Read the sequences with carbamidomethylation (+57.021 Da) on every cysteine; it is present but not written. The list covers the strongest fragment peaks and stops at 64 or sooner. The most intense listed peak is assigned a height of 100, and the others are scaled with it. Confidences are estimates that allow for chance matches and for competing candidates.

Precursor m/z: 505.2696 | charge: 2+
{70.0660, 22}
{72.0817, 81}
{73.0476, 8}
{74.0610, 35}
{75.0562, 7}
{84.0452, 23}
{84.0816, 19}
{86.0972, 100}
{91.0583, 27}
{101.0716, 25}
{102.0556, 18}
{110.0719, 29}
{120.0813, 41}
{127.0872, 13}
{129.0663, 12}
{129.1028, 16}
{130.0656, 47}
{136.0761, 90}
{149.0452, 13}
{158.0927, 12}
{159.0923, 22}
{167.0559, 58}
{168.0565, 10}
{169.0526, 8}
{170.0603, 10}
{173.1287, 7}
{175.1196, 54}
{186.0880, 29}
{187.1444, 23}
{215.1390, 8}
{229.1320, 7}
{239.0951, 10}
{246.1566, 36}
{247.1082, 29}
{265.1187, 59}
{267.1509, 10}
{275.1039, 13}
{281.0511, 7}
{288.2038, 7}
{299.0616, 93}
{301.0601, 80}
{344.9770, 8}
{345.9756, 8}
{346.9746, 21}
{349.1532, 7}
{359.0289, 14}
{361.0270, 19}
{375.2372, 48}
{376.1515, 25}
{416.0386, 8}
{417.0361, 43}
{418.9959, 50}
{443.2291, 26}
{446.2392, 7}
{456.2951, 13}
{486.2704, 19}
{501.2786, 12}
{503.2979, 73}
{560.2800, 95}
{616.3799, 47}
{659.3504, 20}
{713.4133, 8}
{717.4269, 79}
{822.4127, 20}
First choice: EYTLQSLR
Chance of being right: 99%
Elemental formula: C44H72N12O15
Calculated mass: 1008.5240 Da
Precursor mass error: +0.6 ppm
Explained intensity: 39%
Precursor neutral mass: 1008.525 Da
Order taken from the database: E1-Y2
Peak annotations: T immonium 74.0610, E-H2O immonium 84.0452, L/I immonium 86.0972, Q immonium 101.0716, a1+ 102.0556, Y immonium 136.0761, y1-NH3+ 158.0927, y1+ 175.1196, a2+ 265.1187, b2-H2O+ 275.1039, y2+ 288.2038, y3+ 375.2372, b3-H2O+ 376.1515, y4-NH3+ 486.2704, y4+ 503.2979, y5+ 616.3799, y6+ 717.4269

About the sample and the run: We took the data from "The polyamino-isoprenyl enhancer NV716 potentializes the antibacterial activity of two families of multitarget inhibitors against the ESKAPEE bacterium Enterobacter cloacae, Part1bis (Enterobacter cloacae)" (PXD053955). Sample organism: Enterobacter cloacae. Experimental condition: strain: ATCC 23355; material: cell lysate; extract: streptavidin enrichment of click-labelled proteins. Cleaved with trypsin. What were the spectra measured on? Q Exactive Plus. Where isotope peaks gave a fragment's charge, it was converted to its singly charged m/z.